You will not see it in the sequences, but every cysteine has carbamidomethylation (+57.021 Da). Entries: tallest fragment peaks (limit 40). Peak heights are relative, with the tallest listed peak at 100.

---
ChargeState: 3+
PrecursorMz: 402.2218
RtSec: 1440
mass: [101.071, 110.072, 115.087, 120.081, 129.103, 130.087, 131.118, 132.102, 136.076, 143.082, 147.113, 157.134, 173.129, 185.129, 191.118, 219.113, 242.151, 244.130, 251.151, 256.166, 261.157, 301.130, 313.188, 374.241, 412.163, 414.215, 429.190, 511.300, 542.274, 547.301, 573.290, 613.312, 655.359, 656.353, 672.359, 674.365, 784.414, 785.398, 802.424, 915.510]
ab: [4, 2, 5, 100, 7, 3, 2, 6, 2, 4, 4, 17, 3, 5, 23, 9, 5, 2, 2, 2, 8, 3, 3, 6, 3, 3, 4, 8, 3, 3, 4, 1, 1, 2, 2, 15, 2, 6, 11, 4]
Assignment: FAALQYHINK [near certain]
Modified residues: none
Chemical formula: C57H85N15O14
Mass error: +2.9 ppm
Share of listed intensity explained: 90%
Backbone bonds with an ion: 8 of 9
Fragment assignments: Q immonium at 101.071, H immonium at 110.072, internal AA-CO at 115.087, F immonium at 120.081, y1-H2O at 129.103, y1-NH3 at 130.087, Y immonium at 136.076, internal AA at 143.082, y1 at 147.113, internal AL-CO at 157.134, internal AL at 185.129, a2 at 191.118, b2 at 219.113, internal LQ at 242.151, y2-NH3 at 244.130, internal HI at 251.151, internal AAL at 256.166, y2 at 261.157, internal YH at 301.130, internal ALQ at 313.188, y3 at 374.241, internal YHI at 414.215, internal QYH at 429.190, y4 at 511.300, internal LQYH at 542.274, y5 at 674.365, y6-NH3 at 785.398, y6 at 802.424, y7 at 915.510

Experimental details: The sample is from Homo sapiens. Conditions of this sample: clinical group: histologically normal; time: adult; material: B cells; extract: basic reversed-phase peptide fractionation; method: basic reversed-phase fractionation, LTQ Orbitrap Velos; fraction: 06. Fragmented by HCD.